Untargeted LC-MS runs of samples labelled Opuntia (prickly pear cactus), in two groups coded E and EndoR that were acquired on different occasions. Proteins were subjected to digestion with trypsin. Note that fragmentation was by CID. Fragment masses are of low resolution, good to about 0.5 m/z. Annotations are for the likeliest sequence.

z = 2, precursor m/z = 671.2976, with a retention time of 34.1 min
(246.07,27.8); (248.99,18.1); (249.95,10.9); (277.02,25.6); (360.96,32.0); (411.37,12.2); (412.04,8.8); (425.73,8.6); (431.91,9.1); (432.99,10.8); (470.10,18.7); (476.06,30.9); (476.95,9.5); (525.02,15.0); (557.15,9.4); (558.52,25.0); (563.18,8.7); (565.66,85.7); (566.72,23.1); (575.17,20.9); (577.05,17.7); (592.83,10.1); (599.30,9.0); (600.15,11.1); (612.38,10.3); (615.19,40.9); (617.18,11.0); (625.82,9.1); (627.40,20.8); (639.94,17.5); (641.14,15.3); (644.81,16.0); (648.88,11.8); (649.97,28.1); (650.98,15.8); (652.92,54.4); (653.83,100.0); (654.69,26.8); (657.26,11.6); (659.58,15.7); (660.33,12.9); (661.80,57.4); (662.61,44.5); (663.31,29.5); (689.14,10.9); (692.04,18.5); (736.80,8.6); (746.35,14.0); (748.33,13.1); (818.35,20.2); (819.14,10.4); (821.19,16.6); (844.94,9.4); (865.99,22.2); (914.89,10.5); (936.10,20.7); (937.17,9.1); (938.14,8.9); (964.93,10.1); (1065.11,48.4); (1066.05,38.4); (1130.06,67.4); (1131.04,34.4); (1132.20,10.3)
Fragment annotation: 476.06: y4, 577.05: y5, 692.04: y6, 821.19: y7, 936.10: y8, 1065.11: y9, 277.02: b2, 649.97: b5, 865.99: b7, 248.99: a2, 661.80: parent-H2O++, 476.95: y4 isotope, 650.98: b5 isotope, 937.17: y8 isotope, 1066.05: y9 isotope
Rank 1: YLEDEDTPTMK
Est. probability: 0.98
Modifications: none; Theoretical neutral mass: 1340.5806 Da; Mass error: +0.0 ppm; Bonds covered: 6 of 10